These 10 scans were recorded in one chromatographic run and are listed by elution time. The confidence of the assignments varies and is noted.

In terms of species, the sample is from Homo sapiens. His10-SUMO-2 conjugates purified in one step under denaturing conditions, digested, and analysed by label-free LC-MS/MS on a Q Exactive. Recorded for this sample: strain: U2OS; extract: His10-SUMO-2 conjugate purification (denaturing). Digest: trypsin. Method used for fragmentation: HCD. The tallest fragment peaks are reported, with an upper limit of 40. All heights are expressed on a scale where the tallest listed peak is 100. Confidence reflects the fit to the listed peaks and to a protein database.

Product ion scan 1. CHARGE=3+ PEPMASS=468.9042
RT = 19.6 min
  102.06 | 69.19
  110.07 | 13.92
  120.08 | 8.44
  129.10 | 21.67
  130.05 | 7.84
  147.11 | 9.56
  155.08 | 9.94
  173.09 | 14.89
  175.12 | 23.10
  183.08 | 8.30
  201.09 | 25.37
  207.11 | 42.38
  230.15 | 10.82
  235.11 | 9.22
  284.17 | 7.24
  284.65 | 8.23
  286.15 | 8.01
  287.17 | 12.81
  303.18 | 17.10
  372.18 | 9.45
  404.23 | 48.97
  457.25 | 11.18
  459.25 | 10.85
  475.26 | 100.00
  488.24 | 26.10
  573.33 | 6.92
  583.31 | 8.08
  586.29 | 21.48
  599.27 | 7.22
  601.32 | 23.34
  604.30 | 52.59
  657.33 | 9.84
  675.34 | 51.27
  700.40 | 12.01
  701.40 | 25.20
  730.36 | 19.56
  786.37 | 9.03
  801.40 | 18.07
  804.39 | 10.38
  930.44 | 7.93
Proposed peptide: TKEEIEAEATQR (confident)
From protein: Axin-2 (AXIN2, Q9Y2T1)
Measured neutral mass: 1403.691 Da
Order not fixed by the main ion series: T1-K2
Peak assignments: Imm-E (102.06), int. AT-H2O (155.08), int. AT (173.09), y1 (175.12), int. EA-H2O (183.08), int. EA (201.09), b2 (230.15), y2-NH3 (286.15), y2 (303.18), int. EEI (372.18), y3 (404.23), y4-H2O (457.25), y4 (475.26), b4 (488.24), a5 (573.33), b5-H2O (583.31), y5-H2O (586.29), b5 (601.32), y5 (604.30), y6-H2O (657.33), y6 (675.34), b6 (730.36), y7-H2O (786.37), b7 (801.40), y7 (804.39), b8 (930.44)

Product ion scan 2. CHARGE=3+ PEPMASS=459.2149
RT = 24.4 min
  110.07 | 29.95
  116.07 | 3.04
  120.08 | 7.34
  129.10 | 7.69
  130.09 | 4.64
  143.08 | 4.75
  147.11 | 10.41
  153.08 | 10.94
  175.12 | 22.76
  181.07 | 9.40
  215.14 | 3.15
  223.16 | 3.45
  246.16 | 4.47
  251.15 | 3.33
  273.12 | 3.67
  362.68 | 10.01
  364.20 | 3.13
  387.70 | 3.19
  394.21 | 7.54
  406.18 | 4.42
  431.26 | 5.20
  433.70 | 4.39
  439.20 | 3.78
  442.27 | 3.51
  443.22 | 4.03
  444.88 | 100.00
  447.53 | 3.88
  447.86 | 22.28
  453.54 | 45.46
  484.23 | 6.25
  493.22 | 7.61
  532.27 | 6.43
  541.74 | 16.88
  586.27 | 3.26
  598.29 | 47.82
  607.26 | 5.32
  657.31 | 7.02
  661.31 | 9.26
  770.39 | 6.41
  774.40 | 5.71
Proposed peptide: [+43.0058]-HLDRGFNSC[+57.0215]AR (confident)
From protein: Atrophin-1 (ATN1, P54259)
Measured neutral mass: 1374.623 Da
Order not fixed by the main ion series: R4-F6
Peak assignments: Imm-H (110.07), Imm-F (120.08), a1 (153.08), y1 (175.12), b1 (181.07), y2 (246.16), y3 (406.18), b7-NH3++ (433.70), precursor-NH3+++ (453.54), y8++ (484.23), y4 (493.22), y9++ (541.74), y10++ (598.29), y5 (607.26)

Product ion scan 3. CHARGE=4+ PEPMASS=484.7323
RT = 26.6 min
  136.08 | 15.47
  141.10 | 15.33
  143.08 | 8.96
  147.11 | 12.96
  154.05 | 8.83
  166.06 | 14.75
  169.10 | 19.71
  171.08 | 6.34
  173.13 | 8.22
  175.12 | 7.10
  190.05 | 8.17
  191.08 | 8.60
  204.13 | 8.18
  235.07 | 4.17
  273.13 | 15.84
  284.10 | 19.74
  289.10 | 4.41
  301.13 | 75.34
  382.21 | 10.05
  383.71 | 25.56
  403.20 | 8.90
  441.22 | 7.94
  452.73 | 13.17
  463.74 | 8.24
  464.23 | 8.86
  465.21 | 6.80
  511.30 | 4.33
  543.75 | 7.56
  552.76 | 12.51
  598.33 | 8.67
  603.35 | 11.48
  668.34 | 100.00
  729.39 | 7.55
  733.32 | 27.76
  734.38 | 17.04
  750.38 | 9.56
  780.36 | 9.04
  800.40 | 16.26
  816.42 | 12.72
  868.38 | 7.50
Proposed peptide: KLC[+57.0215]ESDVC[+57.0215]QSSSLTGHK (fairly confident)
From protein: Zinc finger and SCAN domain-containing protein 26 (ZSCAN26, Q16670)
Measured neutral mass: 1934.900 Da
Order not fixed by the main ion series: K1-D6, C8-Q9, S11-H16
Peak assignments: y1 (147.11), y9-H2O++ (463.74), y9-NH3++ (464.23), y10-H2O++ (543.75), y10++ (552.76), y7 (729.39), b6 (733.32), y8 (816.42)

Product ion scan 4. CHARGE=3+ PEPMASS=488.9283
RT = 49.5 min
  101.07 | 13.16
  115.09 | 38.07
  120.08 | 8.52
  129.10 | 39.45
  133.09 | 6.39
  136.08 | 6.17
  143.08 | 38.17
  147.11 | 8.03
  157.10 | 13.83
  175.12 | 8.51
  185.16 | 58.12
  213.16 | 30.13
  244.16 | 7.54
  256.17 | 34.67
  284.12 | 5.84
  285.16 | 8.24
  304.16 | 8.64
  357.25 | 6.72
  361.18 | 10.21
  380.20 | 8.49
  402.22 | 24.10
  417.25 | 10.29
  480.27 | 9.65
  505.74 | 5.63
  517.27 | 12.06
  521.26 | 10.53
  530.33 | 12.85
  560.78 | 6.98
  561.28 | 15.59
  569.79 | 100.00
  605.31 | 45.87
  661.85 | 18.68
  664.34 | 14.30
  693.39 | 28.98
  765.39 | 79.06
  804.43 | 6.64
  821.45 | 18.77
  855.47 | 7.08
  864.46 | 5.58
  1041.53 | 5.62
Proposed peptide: [+43.0058]-VLAPGEFGNHRPK (confident)
From protein: BMP-2-inducible protein kinase (BMP2K, Q9NSY1)
Measured neutral mass: 1463.763 Da
Order not fixed by the main ion series: G5-R11
Peak assignments: a1 (115.09), Imm-F (120.08), y1-H2O (129.10), b1 (143.08), y1 (147.11), y2 (244.16), b2 (256.17), int. PGE (284.12), y10+++ (380.20), y9++ (521.26), y10-H2O++ (560.78), y10-NH3++ (561.28), y10++ (569.79), y11++ (605.31), y12++ (661.85), y9 (1041.53)

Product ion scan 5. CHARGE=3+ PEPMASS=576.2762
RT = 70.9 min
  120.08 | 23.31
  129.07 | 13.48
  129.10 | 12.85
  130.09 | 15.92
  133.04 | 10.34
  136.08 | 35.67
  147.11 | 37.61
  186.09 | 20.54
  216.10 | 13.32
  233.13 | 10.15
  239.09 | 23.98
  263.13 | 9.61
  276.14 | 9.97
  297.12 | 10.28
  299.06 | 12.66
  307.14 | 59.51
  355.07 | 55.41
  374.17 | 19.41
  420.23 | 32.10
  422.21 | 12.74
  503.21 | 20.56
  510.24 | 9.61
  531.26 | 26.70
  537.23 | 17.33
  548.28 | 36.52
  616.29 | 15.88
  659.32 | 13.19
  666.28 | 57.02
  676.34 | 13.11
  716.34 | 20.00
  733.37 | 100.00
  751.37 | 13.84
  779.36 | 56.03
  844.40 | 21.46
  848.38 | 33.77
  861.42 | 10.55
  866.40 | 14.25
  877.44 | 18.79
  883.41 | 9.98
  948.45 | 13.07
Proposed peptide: YPFEELSQGQQLC[+57.0215]K (confident)
From protein: Protein FAM76B (FAM76B, Q5HYJ3)
Measured neutral mass: 1725.807 Da
Order not fixed by the main ion series: Y1-E4
Peak assignments: Imm-F (120.08), y1-H2O (129.10), y1-NH3 (130.09), Imm-C(cam) (133.04), Imm-Y (136.08), y1 (147.11), int. QG (186.09), int. SQ (216.10), a2 (233.13), y2 (307.14), int. PFE (374.17), y3 (420.23), int. PFEE (503.21), y4-NH3 (531.26), b4 (537.23), y4 (548.28), int. PFEEL (616.29), y5-NH3 (659.32), b5 (666.28), y5 (676.34), y6-NH3 (716.34), y6 (733.37), a6 (751.37), b6 (779.36), y7-NH3 (844.40), b7-H2O (848.38), y7 (861.42), b7 (866.40), y8 (948.45)

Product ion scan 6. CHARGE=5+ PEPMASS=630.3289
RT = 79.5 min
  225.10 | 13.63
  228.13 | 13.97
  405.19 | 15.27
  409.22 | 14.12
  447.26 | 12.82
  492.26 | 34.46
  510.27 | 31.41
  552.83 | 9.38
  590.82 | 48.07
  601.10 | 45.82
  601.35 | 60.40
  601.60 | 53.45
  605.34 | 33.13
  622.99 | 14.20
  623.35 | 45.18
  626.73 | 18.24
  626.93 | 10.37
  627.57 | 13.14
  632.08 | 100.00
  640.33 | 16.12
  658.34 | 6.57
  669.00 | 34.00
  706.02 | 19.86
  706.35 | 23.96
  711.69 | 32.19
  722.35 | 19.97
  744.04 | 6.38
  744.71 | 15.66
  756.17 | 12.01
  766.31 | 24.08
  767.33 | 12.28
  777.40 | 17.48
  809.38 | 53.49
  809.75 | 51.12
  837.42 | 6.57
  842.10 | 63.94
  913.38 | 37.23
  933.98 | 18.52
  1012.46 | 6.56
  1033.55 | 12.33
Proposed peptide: HSALTIPPTAGPHPFASFHPGLNPLERER picked at isotope +1 (fairly confident)
From protein: Arginine-glutamic acid dipeptide repeats protein (RERE, Q9P2R6)
Measured neutral mass: 3146.608 Da (M+1 peak)
Order not fixed by the main ion series: H1-S2, A3-L4, T9-H13, P14-H19, P20-R29
Peak assignments: b2 (225.10), b4 (409.22), b5-H2O (492.26), b5 (510.27), y10++ (590.82), b6-H2O (605.34), y16+++ (622.99), b6 (623.35), precursor-NH3^5 (626.73), precursor-NH3^5 M+1 (626.93), y21+++ (777.40), y22+++ (809.75), y23+++ (842.10), y16++ (933.98)

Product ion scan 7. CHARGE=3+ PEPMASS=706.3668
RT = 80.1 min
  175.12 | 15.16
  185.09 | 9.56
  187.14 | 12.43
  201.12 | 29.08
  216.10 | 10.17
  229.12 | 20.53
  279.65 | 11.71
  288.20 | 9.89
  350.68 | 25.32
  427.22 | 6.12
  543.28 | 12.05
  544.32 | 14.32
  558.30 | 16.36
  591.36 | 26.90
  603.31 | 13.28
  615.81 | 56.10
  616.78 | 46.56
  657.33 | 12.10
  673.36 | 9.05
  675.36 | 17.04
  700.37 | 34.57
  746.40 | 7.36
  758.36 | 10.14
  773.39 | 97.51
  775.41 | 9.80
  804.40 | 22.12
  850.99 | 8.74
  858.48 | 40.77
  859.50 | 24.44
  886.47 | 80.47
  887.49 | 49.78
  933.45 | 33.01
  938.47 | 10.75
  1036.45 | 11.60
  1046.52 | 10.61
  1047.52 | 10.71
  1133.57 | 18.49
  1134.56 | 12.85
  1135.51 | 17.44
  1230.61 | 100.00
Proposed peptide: RSNSISQIPSLEEMQQLR picked at isotope +1 (fairly confident)
From protein: TGF-beta-activated kinase 1 and MAP3K7-binding protein 2 (TAB2, Q9NYJ8)
Measured neutral mass: 2116.079 Da (M+1 peak)
Order not fixed by the main ion series: R1-I5, S6-Q7
Peak assignments: y1 (175.12), int. PS (185.09), int. SI (201.12), int. SQ (216.10), b5++ (279.65), y2 (288.20), int. PSLE (427.22), y4 (544.32), b5 (558.30), y10++ (615.81), y5 (675.36), precursor-NH3+++ (700.37), b7 (773.39), y6 (804.40), a8 (858.48), b8 (886.47), y7 (933.45), y8 (1046.52), y8 M+1 (1047.52), y9 (1133.57), y10 (1230.61)

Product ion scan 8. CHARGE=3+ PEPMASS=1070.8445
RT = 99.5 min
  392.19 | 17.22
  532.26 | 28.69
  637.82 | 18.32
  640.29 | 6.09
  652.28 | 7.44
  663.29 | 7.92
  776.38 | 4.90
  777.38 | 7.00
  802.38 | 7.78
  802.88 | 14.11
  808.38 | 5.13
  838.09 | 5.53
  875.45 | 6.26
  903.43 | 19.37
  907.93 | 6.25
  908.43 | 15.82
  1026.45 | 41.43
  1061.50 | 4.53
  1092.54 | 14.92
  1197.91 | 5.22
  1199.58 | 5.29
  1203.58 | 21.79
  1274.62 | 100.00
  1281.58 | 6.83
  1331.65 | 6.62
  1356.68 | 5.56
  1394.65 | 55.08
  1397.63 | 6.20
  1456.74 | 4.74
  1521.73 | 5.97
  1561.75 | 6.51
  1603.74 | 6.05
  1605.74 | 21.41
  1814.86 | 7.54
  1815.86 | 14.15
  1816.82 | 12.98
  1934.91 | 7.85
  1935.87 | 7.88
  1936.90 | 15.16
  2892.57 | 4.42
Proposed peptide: QRQPMPASMPGTLPN[+0.9840]PTMPGSSAVLMPMER (leaning)
Measured neutral mass: 3209.512 Da
Peak assignments: y4 (532.26), y12++ (637.82), y5 (663.29), y6 (776.38), y15++ (802.38), y15++ M+1 (802.88), y7 (875.45), b17++ (903.43), y17++ (908.43), y21++ (1092.54), y12 (1274.62), b26-NH3++ (1331.65), y15 (1603.74), y17 (1815.86), b18 (1936.90)

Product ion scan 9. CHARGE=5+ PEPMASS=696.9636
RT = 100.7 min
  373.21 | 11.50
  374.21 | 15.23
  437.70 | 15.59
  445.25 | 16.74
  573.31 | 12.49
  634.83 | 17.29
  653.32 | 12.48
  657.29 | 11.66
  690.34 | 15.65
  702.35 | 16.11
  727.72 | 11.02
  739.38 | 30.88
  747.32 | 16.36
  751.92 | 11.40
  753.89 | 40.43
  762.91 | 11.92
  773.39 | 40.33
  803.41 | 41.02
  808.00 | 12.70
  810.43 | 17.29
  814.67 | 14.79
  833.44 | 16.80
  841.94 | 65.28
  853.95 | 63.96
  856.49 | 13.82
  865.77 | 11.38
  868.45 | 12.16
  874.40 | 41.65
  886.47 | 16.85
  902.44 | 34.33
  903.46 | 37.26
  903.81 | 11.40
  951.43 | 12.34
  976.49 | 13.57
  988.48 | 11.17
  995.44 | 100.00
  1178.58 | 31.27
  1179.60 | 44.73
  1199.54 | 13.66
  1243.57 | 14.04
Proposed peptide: VQVQDHLFLIPVPHSSDTHSVAWLAEQAAQR picked at isotope +1 (tentative)
Measured neutral mass: 3479.782 Da (M+1 peak)
Peak assignments: y3 (374.21), y4 (445.25), y5 (573.31), y6 (702.35), y7 (773.39), b22+++ (803.41), y8 (886.47)

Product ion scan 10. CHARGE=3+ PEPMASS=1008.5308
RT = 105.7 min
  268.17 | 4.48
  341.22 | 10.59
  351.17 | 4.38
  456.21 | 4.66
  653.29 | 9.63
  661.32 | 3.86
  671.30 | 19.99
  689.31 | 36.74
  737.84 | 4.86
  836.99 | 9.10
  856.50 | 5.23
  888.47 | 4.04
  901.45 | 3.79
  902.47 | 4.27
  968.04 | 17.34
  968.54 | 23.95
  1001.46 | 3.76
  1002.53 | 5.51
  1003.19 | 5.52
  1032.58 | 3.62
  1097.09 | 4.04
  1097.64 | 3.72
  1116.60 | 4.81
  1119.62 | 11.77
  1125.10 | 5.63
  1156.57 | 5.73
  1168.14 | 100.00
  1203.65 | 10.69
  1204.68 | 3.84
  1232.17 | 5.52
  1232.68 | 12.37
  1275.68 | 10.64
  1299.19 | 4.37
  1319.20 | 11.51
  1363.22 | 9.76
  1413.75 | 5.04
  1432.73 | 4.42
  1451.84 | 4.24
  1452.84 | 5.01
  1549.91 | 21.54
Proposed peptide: TPTSSSGAPPPDEIHPLEILQAQIQLQR (fairly confident)
From protein: Transcriptional activator MN1 (MN1, Q10571)
Measured neutral mass: 3022.571 Da
Order not fixed by the main ion series: T1-S4, P10-H15, L17-I19, L20-Q21, A22-R28
Peak assignments: b5-H2O (456.21), b8-H2O (671.30), b8 (689.31), b15++ (737.84), y7 (856.50), precursor-H2O+++ (1002.53), y9 (1097.64), y19++ (1119.62), y20++ (1168.14), y21++ (1203.65), y22++ (1232.17), y23++ (1275.68), y24++ (1319.20), y12 (1452.84), y13 (1549.91)